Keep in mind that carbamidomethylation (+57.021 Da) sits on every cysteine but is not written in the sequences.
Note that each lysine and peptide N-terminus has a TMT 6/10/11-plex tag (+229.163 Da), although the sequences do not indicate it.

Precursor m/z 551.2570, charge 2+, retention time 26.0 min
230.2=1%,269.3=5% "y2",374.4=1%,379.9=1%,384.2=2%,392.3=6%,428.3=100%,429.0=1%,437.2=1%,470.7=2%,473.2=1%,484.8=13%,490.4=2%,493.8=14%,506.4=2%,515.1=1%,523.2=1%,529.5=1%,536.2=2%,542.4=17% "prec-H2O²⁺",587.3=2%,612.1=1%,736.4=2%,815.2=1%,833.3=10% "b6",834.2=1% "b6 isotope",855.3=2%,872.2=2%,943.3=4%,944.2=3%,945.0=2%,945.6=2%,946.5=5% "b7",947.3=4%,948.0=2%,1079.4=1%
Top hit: GSVNMDLD with a sodium ion in place of a proton (+21.982 Da) (unlocalised) (90%)
Protein match: Heat shock protein 105 kDa (Hsph1, Q61699) | Species: Mus musculus | Observed mass: 1100.499 Da

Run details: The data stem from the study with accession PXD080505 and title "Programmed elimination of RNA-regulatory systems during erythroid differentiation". The study covers Homo sapiens and Mus musculus. Experimental condition: material: sorted blood reticulocytes; method: TMT multiplexed, SPS-MS3 with FAIMS; fraction: BPRP fraction 07. The enzyme used for digestion was trypsin. Frag. method: CID. Fragment masses are of low resolution, good to about 0.5 m/z.